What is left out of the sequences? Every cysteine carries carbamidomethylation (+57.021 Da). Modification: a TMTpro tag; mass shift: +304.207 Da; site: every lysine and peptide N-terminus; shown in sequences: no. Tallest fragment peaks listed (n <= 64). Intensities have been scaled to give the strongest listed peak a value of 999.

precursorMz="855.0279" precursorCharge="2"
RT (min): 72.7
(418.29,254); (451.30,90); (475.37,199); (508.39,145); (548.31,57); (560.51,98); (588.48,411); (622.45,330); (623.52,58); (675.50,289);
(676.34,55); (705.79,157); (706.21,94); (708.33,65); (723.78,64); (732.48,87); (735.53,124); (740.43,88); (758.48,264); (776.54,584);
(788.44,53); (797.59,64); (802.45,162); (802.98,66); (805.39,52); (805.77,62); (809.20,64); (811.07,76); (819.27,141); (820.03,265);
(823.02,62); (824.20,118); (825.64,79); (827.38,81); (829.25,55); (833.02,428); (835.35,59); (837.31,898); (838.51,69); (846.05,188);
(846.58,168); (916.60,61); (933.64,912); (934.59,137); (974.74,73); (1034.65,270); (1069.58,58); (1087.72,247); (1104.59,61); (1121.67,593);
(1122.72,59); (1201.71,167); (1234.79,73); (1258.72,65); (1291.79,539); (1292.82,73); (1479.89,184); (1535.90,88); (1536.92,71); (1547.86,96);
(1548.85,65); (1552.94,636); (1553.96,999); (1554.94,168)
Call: LGISTPTINGK
Conf.: near certain
Modifications: only the fixed ones; Calculated mass: 1708.0380 Da; Matched intensity: 52%; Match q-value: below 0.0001; Protein match: Zinc metalloproteinase / aureolysin (KY5_6977c, A0A291QKM1); Position in protein: 819-829; Residues whose order the peaks leave open: P6-T7
Ions assigned: 418.29 b1 | 451.30 y1 | 475.37 b2 | 508.39 y2 | 560.51 a3 | 588.48 b3 | 622.45 y3 | 623.52 y3 13C | 675.50 b4 | 676.34 b4 13C | 735.53 y4 | 758.48 b5-H2O | 776.54 b5 | 846.05 p-H2O²⁺ | 916.60 y6-NH3 | 933.64 y6 | 934.59 y6 13C | 974.74 b7 | 1034.65 y7 | 1069.58 b8-H2O | 1087.72 b8 | 1104.59 y8-NH3 | 1121.67 y8 | 1122.72 y8 13C | 1201.71 b9 | 1234.79 y9 | 1258.72 b10 | 1291.79 y10 | 1292.82 y10 13C

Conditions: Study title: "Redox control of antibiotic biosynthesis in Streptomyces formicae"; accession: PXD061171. Species of origin: Streptomyces formicae. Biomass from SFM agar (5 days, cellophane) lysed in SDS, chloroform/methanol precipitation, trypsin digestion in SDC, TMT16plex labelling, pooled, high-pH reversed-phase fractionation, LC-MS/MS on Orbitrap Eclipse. Protein digestion was performed with trypsin. Peptides were fragmented with CID and the spectra were recorded on Orbitrap Eclipse. Fragment tolerance: 0.5 m/z.